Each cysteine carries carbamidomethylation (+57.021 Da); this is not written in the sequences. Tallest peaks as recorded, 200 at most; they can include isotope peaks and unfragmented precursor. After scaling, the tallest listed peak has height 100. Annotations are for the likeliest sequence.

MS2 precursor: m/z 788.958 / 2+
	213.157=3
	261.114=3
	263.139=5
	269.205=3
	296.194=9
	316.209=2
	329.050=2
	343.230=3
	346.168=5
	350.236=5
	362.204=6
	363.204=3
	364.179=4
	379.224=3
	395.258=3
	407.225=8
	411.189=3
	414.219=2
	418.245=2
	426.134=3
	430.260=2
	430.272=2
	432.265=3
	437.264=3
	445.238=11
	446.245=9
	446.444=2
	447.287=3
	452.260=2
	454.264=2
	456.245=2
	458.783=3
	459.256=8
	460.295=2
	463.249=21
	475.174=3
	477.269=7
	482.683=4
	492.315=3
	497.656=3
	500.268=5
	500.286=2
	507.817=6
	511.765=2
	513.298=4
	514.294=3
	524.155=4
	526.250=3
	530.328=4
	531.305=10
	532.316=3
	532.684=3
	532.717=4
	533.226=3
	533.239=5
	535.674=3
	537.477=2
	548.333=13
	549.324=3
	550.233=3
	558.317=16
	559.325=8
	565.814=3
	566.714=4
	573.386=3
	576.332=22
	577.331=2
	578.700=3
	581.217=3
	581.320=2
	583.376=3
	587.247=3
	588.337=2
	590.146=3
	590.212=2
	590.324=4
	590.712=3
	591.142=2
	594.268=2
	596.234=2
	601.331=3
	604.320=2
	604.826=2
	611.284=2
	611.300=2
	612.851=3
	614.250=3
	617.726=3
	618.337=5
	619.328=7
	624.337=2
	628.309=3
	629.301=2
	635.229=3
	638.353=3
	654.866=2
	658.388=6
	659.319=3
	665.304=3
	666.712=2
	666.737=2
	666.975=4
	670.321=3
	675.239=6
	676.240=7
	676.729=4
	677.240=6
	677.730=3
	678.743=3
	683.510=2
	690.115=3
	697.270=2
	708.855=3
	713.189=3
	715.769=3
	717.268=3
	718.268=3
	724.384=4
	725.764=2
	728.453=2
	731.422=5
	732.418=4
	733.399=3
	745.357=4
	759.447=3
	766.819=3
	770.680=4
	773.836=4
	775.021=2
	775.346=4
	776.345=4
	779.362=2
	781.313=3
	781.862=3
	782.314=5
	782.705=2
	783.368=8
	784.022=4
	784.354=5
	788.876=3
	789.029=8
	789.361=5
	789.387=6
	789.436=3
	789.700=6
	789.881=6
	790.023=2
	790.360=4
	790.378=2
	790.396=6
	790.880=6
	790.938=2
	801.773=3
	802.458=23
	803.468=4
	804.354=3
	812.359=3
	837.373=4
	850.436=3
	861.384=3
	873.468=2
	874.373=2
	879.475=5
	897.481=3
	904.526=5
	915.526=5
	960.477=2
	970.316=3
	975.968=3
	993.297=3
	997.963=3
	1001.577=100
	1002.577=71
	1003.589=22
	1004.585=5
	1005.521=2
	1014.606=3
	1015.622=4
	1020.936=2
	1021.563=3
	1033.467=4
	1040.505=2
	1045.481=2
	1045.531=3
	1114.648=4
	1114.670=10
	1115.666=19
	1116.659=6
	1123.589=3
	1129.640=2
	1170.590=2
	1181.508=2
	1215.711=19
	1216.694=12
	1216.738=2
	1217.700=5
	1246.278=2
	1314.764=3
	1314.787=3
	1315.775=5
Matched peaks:
b2: 263.139
b3: 362.204
b3 13C: 363.204
b4-H2O: 445.238
b4: 463.249
int(YVTL): 477.269
y10-NH3^2+: 549.324
b5-H2O: 558.317
b5-H2O 13C: 559.325
y5: 573.386
b5: 576.332
b5 13C: 577.331
y8: 904.526
y9: 1001.577
y9 13C: 1002.577
y10: 1114.670
y11: 1215.711
y12: 1314.764
Interpretation: VYVTLPETTVTLLK
Probability: 90%
Calculated mass: 1575.9124 Da
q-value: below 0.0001
Order not fixed by the main ion series: V1-Y2, E7-T9, V10-K14

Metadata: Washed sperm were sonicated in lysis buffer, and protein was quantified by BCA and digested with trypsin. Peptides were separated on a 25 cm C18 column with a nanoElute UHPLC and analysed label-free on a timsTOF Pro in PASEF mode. Experimental condition: organism: Macaca fascicularis; material: sperm. Digestion was done with trypsin. Mass spectrometer used: timsTOF Pro.